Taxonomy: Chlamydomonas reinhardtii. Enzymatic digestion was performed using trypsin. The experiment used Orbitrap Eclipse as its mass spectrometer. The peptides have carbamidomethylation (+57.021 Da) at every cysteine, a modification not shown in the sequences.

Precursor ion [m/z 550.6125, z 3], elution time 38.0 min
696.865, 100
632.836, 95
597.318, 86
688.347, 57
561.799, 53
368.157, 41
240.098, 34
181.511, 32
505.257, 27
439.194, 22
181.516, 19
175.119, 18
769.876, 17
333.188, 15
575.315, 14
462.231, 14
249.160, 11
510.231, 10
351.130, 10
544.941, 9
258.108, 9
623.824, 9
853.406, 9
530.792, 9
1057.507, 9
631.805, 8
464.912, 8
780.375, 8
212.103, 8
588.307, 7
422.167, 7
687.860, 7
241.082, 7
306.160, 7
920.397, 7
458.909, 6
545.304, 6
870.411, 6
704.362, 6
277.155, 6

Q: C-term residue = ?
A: R, that is, arginine.

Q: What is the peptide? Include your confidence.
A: EQQAALRYDLETGR
Assignment confidence: 0.99
Next best: none in contention

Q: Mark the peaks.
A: 175.119 (y1), 240.098 (b2-H2O), 241.082 (b2-NH3), 258.108 (b2), 333.188 (y3), 368.157 (b3-H2O), 439.194 (b4-H2O), 462.231 (y4), 464.912 (y12 3+), 505.257 (y8 2+), 510.231 (b5-H2O), 544.941 (parent-NH3 3+), 561.799 (y9 2+), 575.315 (y5), 588.307 (y10-H2O 2+), 597.318 (y10 2+), 632.836 (y11 2+), 687.860 (y12-H2O 2+), 688.347 (y12-NH3 2+), 696.865 (y12 2+), 853.406 (y7), 1057.507 (b9-H2O)